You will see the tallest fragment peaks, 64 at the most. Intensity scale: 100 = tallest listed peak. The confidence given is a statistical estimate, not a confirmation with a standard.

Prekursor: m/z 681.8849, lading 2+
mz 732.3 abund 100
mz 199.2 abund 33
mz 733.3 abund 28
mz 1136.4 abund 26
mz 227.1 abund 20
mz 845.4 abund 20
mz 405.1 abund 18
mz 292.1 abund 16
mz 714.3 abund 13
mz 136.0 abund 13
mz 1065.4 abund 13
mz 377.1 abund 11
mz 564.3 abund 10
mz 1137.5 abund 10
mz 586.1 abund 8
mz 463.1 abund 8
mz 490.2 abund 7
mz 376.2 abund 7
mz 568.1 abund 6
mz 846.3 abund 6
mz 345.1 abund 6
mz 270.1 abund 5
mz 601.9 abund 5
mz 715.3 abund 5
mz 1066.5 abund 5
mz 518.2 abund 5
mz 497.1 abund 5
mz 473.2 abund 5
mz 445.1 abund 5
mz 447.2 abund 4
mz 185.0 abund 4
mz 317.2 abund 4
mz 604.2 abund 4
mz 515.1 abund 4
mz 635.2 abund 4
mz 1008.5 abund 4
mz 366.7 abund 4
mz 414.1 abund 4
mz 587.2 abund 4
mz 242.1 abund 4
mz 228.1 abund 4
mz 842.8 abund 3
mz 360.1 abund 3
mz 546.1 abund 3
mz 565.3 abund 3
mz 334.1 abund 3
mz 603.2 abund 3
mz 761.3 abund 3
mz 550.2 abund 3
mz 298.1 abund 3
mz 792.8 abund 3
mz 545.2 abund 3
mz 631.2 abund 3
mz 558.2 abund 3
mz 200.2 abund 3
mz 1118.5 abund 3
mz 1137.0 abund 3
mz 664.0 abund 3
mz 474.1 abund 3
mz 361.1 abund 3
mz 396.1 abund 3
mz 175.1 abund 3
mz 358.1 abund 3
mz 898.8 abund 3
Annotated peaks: y8 (732.3); a2 (199.2); y8 iso1 (733.3); y12 (1136.4); b2 (227.1); y9 (845.4); y8-H2O (714.3); immonium Y (136.0); y11 (1065.4); y6 (564.3); y5 (463.1); a5 (490.2); y4 (376.2); y9 iso1 (846.3); a3 (270.1); y11 iso1 (1066.5); b5 (518.2); y5-H2O (445.1); y7 (635.2); y10 (1008.5); y8^2+ (366.7); y6 iso1 (565.3); a6 (603.2); b3 (298.1); b6 (631.2); y12-H2O (1118.5)
Call: ILAGYLPATSGTAK (confident, 99%)
Calculated monoisotopic mass: 1361.7555 Da
Precursor mass error: -0.2 ppm
Intensity explained: 66%
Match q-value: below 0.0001
Protein match: ABC transporter related (Tery_2411, Q112E6)
Residues: 46-59
Order not fixed by the main ion series: G11-K14

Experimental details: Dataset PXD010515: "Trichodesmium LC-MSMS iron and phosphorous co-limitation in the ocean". Derived from Trichodesmium erythraeum IMS101. Conditions of this sample: strain: IMS101. Protease used: trypsin. The measurements were made on Orbitrap Fusion. Expect fragment mass errors of up to 0.5 m/z.